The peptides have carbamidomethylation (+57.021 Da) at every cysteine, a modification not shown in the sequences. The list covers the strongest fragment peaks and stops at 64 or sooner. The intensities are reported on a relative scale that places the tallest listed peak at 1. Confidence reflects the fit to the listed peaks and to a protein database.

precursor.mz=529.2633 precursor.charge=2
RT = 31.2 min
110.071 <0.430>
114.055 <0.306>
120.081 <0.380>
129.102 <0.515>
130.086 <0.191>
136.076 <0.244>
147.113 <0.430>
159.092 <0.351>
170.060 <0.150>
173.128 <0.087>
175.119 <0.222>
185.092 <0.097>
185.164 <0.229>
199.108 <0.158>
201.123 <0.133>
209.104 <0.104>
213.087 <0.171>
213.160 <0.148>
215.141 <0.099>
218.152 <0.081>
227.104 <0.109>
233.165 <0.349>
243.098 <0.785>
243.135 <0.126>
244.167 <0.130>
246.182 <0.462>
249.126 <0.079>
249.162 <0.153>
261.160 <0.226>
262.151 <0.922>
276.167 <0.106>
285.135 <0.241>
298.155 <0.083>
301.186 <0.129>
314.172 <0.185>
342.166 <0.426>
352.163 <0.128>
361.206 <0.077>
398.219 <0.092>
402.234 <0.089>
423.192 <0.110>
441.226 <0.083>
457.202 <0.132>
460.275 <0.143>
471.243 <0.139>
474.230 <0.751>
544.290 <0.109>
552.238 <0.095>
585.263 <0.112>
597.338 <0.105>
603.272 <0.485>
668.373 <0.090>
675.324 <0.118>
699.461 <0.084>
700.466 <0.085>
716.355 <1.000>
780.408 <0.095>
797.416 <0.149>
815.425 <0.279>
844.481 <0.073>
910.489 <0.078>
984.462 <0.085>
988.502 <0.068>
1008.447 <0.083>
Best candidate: [+42.0106]-AEVLEPDSR
Estimated probability: 99%
Modified residues: acetylation on the N-terminus
Calculated monoisotopic mass: 1056.5088 Da
Error: +3.1 ppm
Bonds covered: 7 of 8
Organism: Bos taurus
Precursor neutral mass: 1056.512 Da
Residues whose order the peaks leave open: P6-D7
Annotation: 175.119 -> y1 +R, 262.151 -> y2 +S, 474.230 -> y4 +PD, 603.272 -> y5 +E, 716.355 -> y6 +L, 815.425 -> y7 +V, 114.055 -> b1 +[+42.0106]-A, 243.098 -> b2 +E, 342.166 -> b3 +V, 457.202 -> y4-NH3, 585.263 -> y5-H2O, 797.416 -> y7-H2O, 314.172 -> a3, 185.092 -> internal PD-CO, 185.164 -> internal VL-CO, 199.108 -> internal EP-CO, 213.087 -> internal PD, 213.160 -> internal VL, 215.141 -> internal LE-CO, 227.104 -> internal EP, 243.135 -> internal LE, 471.243 -> internal EVLE
Apparently also in the isolation window: KWQTMIEAHVDVK (3+, m/z 528.95): 147.113 -> y1, 246.182 -> y2, 361.206 -> y3, 460.275 -> y4, 544.290 -> b4, 597.338 -> y5, 668.373 -> y6, 675.324 -> b5

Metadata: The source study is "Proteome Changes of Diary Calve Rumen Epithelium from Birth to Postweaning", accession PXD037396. Species sampled: Bos taurus. Experimental condition: strain: Holstein; material: rumen epithelium. Proteins were proteolysed with trypsin. Tandem mass spectra were obtained on Q Exactive HF by means of HCD fragmentation.